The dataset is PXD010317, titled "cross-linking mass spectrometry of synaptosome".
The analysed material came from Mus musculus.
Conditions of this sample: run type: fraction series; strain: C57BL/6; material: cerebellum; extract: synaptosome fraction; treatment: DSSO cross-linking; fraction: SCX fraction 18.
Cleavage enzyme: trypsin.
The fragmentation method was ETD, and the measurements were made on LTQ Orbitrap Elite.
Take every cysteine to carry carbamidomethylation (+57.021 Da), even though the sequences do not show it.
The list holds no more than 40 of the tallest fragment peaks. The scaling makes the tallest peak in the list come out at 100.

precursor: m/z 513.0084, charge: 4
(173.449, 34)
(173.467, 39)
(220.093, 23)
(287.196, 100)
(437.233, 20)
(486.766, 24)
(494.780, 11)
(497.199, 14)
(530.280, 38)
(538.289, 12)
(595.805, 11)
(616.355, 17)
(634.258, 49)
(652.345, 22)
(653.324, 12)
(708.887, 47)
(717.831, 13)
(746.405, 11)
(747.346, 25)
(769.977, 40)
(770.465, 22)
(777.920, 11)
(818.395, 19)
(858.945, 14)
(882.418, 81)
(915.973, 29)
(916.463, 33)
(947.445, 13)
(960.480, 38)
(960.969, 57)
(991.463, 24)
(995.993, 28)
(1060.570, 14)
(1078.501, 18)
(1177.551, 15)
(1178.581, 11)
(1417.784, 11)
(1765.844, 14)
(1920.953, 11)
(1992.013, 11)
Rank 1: DSNYHLLMSVQESLERK (confidence 99%)
Formula: C87H141N25O30S; Precursor error: +2.3 ppm; Intensity explained: 62%; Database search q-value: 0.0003; Source protein: Glutamate dehydrogenase 1, mitochondrial (Glud1, P26443); Position in protein: 461-477; Protein's organism: Mus musculus; Neutral mass: 2048.004 Da
Fragment annotation:
220.093	c2
287.196	z2
437.233	z7²⁺
486.766	z8²⁺
497.199	c4
530.280	z9²⁺
595.805	z10²⁺
616.355	z5
634.258	c5
652.345	z11²⁺
653.324	c11²⁺
708.887	z12²⁺
717.831	c12²⁺
746.405	z6+H
747.346	c6
858.945	z14²⁺
882.418	c15²⁺
915.973	z15²⁺
960.480	c16²⁺
991.463	c8
1060.570	z9+H
1078.501	c9